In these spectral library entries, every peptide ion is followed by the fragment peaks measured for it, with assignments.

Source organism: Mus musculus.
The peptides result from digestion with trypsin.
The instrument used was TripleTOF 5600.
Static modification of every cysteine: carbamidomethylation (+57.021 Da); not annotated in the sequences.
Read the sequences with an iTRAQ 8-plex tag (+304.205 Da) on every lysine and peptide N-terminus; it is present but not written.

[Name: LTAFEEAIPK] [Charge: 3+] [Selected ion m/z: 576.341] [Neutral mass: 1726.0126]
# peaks
141.098	144
143.104	162
145.111	94
147.111	144
201.184	314
203.185	195
219.194	211
221.195	124
259.094	100 [int(EE)]
274.690	156 [y2++]
305.212	168 [intact tag]
362.232	165
418.297	432 [b1]
447.329	93
451.318	588 [y1]
475.316	308
501.335	155 [b2-H2O]
519.337	197
548.371	999 [y2]
562.305	158
562.325	142
565.361	129
574.391	478
590.355	91
590.384	463 [b3]
675.394	207
687.452	133
687.474	261
695.394	122
709.454	104 [a4]
737.452	326 [b4]
800.562	114
866.480	329
866.508	127
866.537	92
917.520	117
995.507	185
995.537	283 [b6]
1066.556	160
1066.581	137 [b7]
How sure: firm, 99%